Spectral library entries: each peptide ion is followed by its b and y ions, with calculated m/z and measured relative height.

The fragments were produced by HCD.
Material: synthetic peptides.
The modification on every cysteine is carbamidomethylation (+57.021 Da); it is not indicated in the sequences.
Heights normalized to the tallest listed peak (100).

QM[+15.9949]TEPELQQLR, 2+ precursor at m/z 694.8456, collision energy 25
883.500;100.0 (y7)
442.253;23.0 (y7(2+))
1113.590;22.0 (y9)
544.320;9.0 (y4)
276.101;8.0 (b2)
657.404;8.0 (y5)
1012.542;8.0 (y8)
506.192;7.0 (b4)
416.262;6.0 (y3)
175.119;4.0 (y1)
288.203;4.0 (y2)
786.447;3.0 (y6)
377.149;2.0 (b3)
630.816;2.0 (y10(2+))
506.775;1.0 (y8(2+))
845.371;1.0 (b7)

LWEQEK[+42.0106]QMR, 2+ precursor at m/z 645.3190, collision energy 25
990.467;100.0 (y7)
300.171;57.0 (b2)
861.425;41.0 (y6)
588.777;29.0 (y8(2+))
733.366;19.0 (y5)
604.324;16.0 (y4)
429.213;12.0 (b3)
434.218;11.0 (y3)
175.119;8.0 (y1)
306.159;8.0 (y2)
495.737;7.0 (y7(2+))
686.314;4.0 (b5)
557.272;3.0 (b4)
1176.547;3.0 (y8)
431.216;2.0 (y6(2+))
856.420;2.0 (b6)
984.479;2.0 (b7)
1115.519;2.0 (b8)

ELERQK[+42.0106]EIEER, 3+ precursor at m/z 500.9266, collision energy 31
629.823;100.0 (y9(2+))
546.288;86.0 (y4)
433.204;71.0 (y3)
675.331;65.0 (y5)
304.162;52.0 (y2)
565.302;52.0 (y8(2+))
175.119;22.0 (y1)
686.365;18.0 (y10(2+))
845.436;13.0 (y6)
955.484;10.0 (b7)
243.134;8.0 (b2)
478.246;7.0 (b7(2+))
528.278;6.0 (b4)
273.648;5.0 (y4(2+))
826.442;5.0 (b6)
973.495;4.0 (y7)
423.222;3.0 (y6(2+))